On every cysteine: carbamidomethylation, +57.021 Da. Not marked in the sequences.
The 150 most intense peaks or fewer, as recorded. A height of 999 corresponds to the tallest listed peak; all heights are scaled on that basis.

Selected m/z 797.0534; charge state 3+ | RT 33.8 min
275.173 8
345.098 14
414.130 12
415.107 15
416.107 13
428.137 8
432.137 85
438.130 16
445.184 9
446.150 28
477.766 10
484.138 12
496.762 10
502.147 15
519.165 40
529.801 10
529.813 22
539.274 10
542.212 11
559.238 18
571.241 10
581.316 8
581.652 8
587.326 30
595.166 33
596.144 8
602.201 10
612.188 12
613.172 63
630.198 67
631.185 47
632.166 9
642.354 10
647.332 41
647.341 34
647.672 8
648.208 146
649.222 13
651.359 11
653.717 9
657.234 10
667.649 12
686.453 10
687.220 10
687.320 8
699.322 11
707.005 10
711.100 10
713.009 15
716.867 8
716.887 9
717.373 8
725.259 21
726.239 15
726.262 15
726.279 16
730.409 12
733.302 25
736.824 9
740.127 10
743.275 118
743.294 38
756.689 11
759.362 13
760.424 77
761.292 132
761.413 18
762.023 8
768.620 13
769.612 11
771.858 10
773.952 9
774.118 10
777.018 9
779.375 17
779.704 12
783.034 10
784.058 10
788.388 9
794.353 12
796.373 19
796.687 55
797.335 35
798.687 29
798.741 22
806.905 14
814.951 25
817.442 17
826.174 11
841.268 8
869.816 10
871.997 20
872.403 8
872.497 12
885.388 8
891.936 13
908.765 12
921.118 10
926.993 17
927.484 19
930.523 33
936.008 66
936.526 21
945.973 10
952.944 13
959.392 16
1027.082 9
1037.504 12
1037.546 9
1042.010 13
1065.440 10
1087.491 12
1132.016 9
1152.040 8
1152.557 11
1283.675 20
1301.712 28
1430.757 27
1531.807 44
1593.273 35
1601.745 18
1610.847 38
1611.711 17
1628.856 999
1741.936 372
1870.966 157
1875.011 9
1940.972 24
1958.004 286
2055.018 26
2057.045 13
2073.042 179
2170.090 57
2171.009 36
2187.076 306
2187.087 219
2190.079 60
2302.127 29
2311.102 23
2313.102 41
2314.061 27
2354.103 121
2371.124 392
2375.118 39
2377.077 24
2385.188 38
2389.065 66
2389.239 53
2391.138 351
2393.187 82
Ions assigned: 647.33 (y(6)), 760.42 (y(7)), 930.52 (y(9)), 529.81 (y(10)^2), 587.33 (y(11)^2), 1301.71 (y(12)), 651.36 (y(12)^2), 1430.76 (y(13)), 1531.81 (y(14)), 1628.86 (y(15)), 1741.94 (y(16)), 1870.97 (y(17)), 936.01 (y(17)^2), 1958.00 (y(18)), 2073.04 (y(19)), 2187.08 (y(20)), 2302.13 (y(21)), 432.14 (b(4)), 519.17 (b(5)), 648.21 (b(6)), 761.29 (b(7)), 959.39 (b(9)), 1283.68 (y(12)-H2O), 642.35 (y(12)-H2O^2), 1610.85 (y(15)-H2O), 926.99 (y(17)-H2O^2), 1940.97 (y(18)-NH3), 2055.02 (y(19)-H2O), 2170.09 (y(20)-NH3), 414.13 (b(4)-H2O), 415.11 (b(4)-NH3), 502.15 (b(5)-NH3), 630.20 (b(6)-H2O), 631.19 (b(6)-NH3), 743.28 (b(7)-H2O), 1611.71 (b(15)-H2O), 733.30 (a(7)), 446.15 (NDSE internal)
ID: SDNDSELPTEQDKGIILNSDAK (confidence 0.99)
Modified residues: none
Chemical formula: C98H161N27O42
Precursor mass error: +3.8 ppm
From protein: LVIVD repeat-containing protein (D1632_05215, A0A3M7LEA9)
Observed mass: 2388.138 Da
Residues whose order the peaks leave open: G14-I15, L17-K22

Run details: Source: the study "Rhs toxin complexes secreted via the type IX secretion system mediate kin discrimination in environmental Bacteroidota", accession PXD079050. Source organism: Chryseobacterium nematophagum. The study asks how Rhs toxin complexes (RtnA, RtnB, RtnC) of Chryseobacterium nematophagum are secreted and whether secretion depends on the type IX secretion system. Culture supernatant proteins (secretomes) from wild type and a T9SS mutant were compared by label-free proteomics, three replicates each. Sample conditions: material: culture supernatant (secreted proteins); genotype: wild type; time: overnight culture; extract: TCA precipitation. Proteins were digested with trypsin. Spectrometer: timsTOF HT.